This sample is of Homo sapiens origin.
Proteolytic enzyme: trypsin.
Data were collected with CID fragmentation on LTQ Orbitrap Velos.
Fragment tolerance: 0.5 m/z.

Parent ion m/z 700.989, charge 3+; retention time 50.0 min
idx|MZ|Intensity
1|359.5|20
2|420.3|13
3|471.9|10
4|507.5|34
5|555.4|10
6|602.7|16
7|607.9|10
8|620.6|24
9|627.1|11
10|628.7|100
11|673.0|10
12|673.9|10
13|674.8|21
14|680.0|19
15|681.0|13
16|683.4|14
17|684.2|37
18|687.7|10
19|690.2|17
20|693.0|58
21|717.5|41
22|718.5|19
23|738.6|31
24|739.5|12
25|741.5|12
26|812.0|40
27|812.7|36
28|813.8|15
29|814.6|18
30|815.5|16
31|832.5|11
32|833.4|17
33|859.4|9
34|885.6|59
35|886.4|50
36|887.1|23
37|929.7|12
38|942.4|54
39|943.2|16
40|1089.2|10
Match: SMIM[+15.9949]FGSQENKDPLSASSR 0.95
Calculated monoisotopic mass: 2099.9616 Da | Share of listed intensity explained: 57% | Bonds covered: 11 of 18 | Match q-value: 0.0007 | Protein's organism: Homo sapiens | Stretches of unproven order: S1-M2, S7-Q8, E9-K11, A16-R19
Labelled peaks: y4 420.3 | y5 507.5 | y11^2 602.7 | y6 620.6 | y17^3 628.7 | b6 683.4 | b12^2 693.0 | y7 717.5 | y7 M+1 718.5 | y14^2 738.6 | b13^2 741.5 | y15^2 812.0 | y8-H2O 814.6 | y8 832.5 | y16^2 885.6 | y17^2 942.4